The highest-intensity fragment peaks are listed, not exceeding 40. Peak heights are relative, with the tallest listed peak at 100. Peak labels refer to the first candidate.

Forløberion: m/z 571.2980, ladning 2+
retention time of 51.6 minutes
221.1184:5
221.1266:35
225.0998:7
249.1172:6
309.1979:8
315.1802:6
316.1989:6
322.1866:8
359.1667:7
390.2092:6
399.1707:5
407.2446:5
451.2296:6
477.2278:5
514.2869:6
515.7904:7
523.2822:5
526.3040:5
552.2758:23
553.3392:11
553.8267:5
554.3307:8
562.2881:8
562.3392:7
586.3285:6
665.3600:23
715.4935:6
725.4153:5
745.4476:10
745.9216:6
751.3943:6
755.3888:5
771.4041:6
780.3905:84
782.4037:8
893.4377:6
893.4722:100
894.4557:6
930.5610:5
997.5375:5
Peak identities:
m/z 322.19: y2 +FR
m/z 451.23: y3 +E
m/z 552.28: y4 +T
m/z 665.36: y5 +I
m/z 780.39: y6 +D
m/z 893.47: y7 +I
m/z 477.23: b4
m/z 221.13: a2
m/z 562.29: precursor-H2O++
Best hit: TFIDITEFR, probability 99%
Molecular formula: C53H80N12O16
Calculated monoisotopic mass: 1140.5815 Da
Explained intensity: 60%
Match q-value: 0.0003
From protein: NADPH dehydrogenase (NEF87_004721, A0ABY6I0U1)
Taxon: Candidatus Lokiarchaeum
Measured neutral mass: 1140.581 Da
Residues the ladder does not order: T1-F2, F8-R9

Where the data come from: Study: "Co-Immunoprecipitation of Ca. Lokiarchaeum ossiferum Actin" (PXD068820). The analysed material came from Candidatus Lokiarchaeum ossiferum. Digestion of the proteins employed trypsin. Note that the instrument was timsTOF HT.